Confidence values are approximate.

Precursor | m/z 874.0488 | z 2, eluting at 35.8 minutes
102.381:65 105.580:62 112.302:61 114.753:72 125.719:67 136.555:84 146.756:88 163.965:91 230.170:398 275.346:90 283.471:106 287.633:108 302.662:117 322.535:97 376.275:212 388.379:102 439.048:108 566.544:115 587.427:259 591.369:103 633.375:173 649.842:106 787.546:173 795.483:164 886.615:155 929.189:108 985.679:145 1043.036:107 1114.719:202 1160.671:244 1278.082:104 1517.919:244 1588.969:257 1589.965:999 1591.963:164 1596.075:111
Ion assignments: y1 +K(+229.16) = 376.275; y3 +QE = 633.375; y8 = 1160.671; b1 +(+229.16)-K(+229.16) = 587.427; b3 +LS = 787.546; b4 +V = 886.615; b5 +V = 985.679; b6 +E = 1114.719; cleaved tag = 230.170
Rank 1: (+229.16)-K(+229.16)LSVVEQEK(+229.16)
Estimated probability: 0.99
Formula: C70[13C]12H142N15[15N]3O22
Monoisotopic mass: 1746.0860 Da
Share of listed intensity explained: 33%
Backbone bonds with an ion: 6 of 8
Taxon: Felis catus
Neutral mass: 1746.083 Da
Stretches of unproven order: L2-S3, Q7-E8

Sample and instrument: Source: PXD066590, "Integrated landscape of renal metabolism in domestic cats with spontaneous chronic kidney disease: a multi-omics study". Material from Felis catus was analysed. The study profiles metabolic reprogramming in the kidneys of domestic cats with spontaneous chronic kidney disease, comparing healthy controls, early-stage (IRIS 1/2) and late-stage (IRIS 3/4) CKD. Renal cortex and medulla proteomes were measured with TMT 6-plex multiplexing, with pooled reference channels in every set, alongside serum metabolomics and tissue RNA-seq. Recorded for this sample: material: kidney medulla. The digest was prepared with trypsin. The peptides were measured on Orbitrap Fusion Lumos.